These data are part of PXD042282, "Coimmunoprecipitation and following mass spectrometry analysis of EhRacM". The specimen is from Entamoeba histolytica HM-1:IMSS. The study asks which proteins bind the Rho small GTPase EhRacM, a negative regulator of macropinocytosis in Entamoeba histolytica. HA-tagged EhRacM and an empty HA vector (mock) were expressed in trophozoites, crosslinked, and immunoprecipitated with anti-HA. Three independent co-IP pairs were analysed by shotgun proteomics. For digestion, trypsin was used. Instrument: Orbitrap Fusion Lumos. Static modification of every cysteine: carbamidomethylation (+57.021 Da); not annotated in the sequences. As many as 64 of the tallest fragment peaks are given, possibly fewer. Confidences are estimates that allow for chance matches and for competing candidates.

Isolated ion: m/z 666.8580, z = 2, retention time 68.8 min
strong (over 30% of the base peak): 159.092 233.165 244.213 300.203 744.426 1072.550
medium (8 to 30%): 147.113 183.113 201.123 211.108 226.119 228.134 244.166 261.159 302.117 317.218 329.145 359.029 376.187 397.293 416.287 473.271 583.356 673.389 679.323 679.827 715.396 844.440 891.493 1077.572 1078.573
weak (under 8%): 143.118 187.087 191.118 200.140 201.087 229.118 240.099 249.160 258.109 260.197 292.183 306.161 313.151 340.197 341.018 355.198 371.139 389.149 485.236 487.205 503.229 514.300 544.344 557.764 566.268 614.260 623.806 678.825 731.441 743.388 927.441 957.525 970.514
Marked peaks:
* 147.113 = y1+ +K
* 244.166 = y2+ +P
* 473.271 = y4+ +TQ
* 715.396 = y6+ +EI
* 844.440 = y7+ +E
* 957.525 = y8+ +I
* 1072.550 = y9+ +D
* 261.159 = b2+ +FI
* 376.187 = b3+ +D
* 355.198 = y3-NH3+
* 233.165 = a2+
* 487.205 = int(DIEE)
Top candidate: FIDIEEITQPK (99%)
PTMs: none | Explained intensity: 22% | Bond coverage: 7 of 10 | From protein: Zinc transporter, putative (EHI_069990, C4MA64) | Organism: Entamoeba histolytica | Neutral mass: 1331.701 Da | Stretches of unproven order: F1-I2, E6-I7, T8-Q9